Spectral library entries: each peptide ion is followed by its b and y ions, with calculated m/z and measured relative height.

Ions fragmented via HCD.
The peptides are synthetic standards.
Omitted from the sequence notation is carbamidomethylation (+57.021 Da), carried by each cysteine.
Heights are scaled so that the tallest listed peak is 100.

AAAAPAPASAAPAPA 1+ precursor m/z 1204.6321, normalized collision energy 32
143.081 / 5 b2
187.108 / 20 y2
214.119 / 26 b3
258.145 / 100 y3
285.156 / 32 b4
355.198 / 12 y4
382.208 / 36 b5
426.235 / 63 y5
453.246 / 34 b6
497.272 / 11 y6
550.298 / 7 b7
621.336 / 6 b8
708.367 / 23 b9
752.394 / 36 y9
779.405 / 17 b10
823.431 / 6 y10
920.484 / 13 y11

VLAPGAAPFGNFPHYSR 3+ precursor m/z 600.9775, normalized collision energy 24
213.160 / 60 b2
262.151 / 2 y2
284.197 / 25 b3
330.167 / 4 y5^2
425.214 / 2 y3
580.345 / 2 b7
611.294 / 53 y10^2
646.812 / 16 y11^2
659.326 / 11 y5
682.331 / 5 y12^2
710.841 / 16 y13^2
759.368 / 100 y14^2
794.886 / 29 y15^2
977.459 / 2 y8
1221.580 / 9 y10

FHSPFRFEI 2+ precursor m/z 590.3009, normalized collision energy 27
132.102 / 1 y1
285.135 / 83 b2
372.167 / 25 b3
460.232 / 1 b7^2
516.767 / 23 y8^2
524.754 / 7 b8^2
711.382 / 1 y5
808.435 / 59 y6
895.467 / 100 y7
1032.526 / 1 y8
1048.500 / 1 b8

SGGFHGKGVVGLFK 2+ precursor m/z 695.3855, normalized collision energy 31
147.113 / 77 y1
202.082 / 5 b3
294.181 / 100 y2
407.265 / 11 y3
464.287 / 37 y4
486.210 / 50 b5
492.257 / 4 b11^2
521.314 / 57 y10^2
543.231 / 21 b6
548.799 / 29 b12^2
563.355 / 16 y5
594.848 / 4 y11^2
622.333 / 19 b13^2
623.359 / 22 y12^2
651.870 / 5 y13^2
671.326 / 28 b7
719.445 / 26 y7
728.347 / 4 b8
827.416 / 23 b9
904.561 / 65 y9
926.484 / 24 b10
983.506 / 14 b11
1041.620 / 17 y10
1096.590 / 49 b12
1243.658 / 21 b13

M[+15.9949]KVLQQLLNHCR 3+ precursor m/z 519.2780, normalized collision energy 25
175.119 / 3 y1
236.608 / 3 y3^2
276.138 / 20 b2
293.629 / 7 y4^2
308.678 / 3 b5^2
335.150 / 13 y2
350.171 / 14 y5^2
372.707 / 30 b6^2
375.206 / 15 b3
406.713 / 9 y6^2
429.249 / 24 b7^2
470.743 / 6 y7^2
472.209 / 15 y3
485.791 / 2 b8^2
534.772 / 15 y8^2
586.251 / 61 y4
591.314 / 62 y9^2
616.349 / 7 b5
640.848 / 100 y10^2
699.336 / 57 y5
704.896 / 17 y11^2
744.407 / 25 b6
812.420 / 17 y6
857.491 / 13 b7
940.478 / 10 y7
1084.618 / 3 b9